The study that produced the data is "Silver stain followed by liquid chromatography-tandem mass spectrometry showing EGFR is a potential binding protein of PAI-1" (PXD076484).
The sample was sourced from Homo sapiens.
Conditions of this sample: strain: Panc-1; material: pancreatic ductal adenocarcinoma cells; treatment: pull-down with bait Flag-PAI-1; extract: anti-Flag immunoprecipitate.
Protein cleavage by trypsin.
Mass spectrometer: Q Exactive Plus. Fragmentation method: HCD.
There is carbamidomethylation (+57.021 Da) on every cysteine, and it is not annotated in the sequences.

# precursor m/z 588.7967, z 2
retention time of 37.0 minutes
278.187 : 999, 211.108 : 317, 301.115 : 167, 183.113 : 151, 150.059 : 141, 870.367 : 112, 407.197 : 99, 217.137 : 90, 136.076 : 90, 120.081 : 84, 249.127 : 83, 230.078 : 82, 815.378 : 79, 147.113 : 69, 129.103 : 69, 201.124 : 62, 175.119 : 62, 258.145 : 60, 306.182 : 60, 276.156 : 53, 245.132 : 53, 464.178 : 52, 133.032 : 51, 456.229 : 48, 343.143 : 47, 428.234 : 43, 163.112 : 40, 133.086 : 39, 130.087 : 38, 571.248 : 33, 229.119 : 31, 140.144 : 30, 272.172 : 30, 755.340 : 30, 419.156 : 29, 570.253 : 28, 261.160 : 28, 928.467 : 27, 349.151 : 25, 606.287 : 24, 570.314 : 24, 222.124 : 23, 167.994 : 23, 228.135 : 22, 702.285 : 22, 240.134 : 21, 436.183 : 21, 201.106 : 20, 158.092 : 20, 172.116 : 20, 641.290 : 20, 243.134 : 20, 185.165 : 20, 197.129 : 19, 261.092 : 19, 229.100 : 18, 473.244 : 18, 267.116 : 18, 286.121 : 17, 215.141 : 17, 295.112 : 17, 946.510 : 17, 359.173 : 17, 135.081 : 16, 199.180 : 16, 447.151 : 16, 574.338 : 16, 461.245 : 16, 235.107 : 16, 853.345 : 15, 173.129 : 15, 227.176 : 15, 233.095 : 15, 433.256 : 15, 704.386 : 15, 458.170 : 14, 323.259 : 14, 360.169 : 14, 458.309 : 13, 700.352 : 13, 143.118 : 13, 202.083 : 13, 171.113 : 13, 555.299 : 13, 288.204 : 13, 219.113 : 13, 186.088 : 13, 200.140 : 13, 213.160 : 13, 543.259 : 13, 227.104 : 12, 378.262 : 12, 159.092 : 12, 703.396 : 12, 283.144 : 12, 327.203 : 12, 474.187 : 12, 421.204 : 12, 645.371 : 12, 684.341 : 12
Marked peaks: 150.059 = y1 | 249.127 = y2 | 245.132 = b2 | 473.244 = b4 | 815.378 = b8 | 928.467 = b9 | 217.137 = a2
Assignment: MLLDPMGGIVM (0.70)